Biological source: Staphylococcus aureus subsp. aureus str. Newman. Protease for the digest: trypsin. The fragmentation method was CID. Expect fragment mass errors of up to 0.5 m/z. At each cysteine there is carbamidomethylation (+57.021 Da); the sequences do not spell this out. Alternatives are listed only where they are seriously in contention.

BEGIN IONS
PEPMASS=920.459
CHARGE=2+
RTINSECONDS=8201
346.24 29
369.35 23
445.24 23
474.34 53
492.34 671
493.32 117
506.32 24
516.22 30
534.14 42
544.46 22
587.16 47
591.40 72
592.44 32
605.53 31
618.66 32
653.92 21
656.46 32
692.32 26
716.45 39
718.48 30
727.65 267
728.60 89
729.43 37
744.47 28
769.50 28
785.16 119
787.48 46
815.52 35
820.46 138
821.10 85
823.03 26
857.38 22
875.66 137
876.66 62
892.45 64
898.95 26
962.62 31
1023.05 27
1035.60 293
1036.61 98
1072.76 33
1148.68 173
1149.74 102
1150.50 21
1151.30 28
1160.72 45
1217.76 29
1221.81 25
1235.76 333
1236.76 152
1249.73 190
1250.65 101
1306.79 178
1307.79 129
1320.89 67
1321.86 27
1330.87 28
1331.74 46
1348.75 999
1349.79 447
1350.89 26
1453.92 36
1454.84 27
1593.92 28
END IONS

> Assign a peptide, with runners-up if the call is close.
SLADFASLCFHVPFTK
Certainty: 99%

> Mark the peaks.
[(369.35, "b4-H2O"), (474.34, "y4-H2O"), (492.34, "y4"), (493.32, "y4 M+1"), (506.32, "a5"), (591.40, "y5"), (592.44, "y5 M+1"), (605.53, "b6"), (618.66, "y10++"), (653.92, "y11++"), (692.32, "b7"), (727.65, "y12++"), (785.16, "y13++"), (787.48, "b8-H2O"), (820.46, "y14++"), (875.66, "y7"), (876.66, "y7 M+1"), (1035.60, "y8"), (1036.61, "y8 M+1"), (1148.68, "y9"), (1149.74, "y9 M+1"), (1217.76, "y10-H2O"), (1235.76, "y10"), (1236.76, "y10 M+1"), (1249.73, "b11"), (1250.65, "b11 M+1"), (1306.79, "y11"), (1307.79, "y11 M+1"), (1330.87, "b12-H2O"), (1331.74, "b12-NH3"), (1348.75, "b12"), (1349.79, "b12 M+1"), (1453.92, "y12"), (1454.84, "y12 M+1")]

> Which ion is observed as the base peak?
m/z 1348.75 is identified as b12, representing the first 12 residues (SLADFASLCFHV), charge 1+.

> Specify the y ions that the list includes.
y4, y5, y7, y8, y9, y10, y11, y12, y13 and y14.

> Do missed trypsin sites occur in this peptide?
No site was missed.